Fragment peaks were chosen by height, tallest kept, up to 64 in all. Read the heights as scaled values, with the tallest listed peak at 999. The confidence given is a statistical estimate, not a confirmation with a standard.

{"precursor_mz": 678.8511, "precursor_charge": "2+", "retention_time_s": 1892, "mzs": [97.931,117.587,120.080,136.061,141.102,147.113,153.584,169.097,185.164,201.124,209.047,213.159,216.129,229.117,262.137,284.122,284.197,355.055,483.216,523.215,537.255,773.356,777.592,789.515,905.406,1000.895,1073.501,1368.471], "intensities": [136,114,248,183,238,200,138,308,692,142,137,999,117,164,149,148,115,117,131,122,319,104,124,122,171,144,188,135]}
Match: VLAPADQATEVDK
Est. probability: 90%
Mods: none
Molecular formula: C58H97N15O22
Monoisotopic mass: 1355.6933 Da
Precursor mass error: -4.1 ppm
Matched intensity: 69%
Bonds covered: 5 of 12
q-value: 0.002
Measured neutral mass: 1355.688 Da
Order not shown by the fragments: V1-L2, P4-A5, D6-V11
Marked peaks: 147.11 y1; 262.14 y2; 905.41 y8; 1073.50 y10; 537.26 y10++; 213.16 b2; 284.20 b3; 773.36 y7-NH3; 185.16 a2; 141.10 internal-AP-CO; 169.10 internal-AP; 201.12 internal-EV-CO; 229.12 internal-EV; 284.12 internal-PAD; 483.22 internal-PADQA

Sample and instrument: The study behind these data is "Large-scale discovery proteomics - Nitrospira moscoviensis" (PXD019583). The sample originates from Nitrospira moscoviensis. Conditions of this sample: run type: fraction series; strain: M-1; genome: NZ_CP011801.1; material: cells; medium: NOB mineral salts medium with nitrite; setting: membrane bioreactor, steady state; extract: soluble protein fraction, high pH reversed-phase fractionated; fraction: high pH fraction 1. The digestion used trypsin. Instrument used: Q Exactive.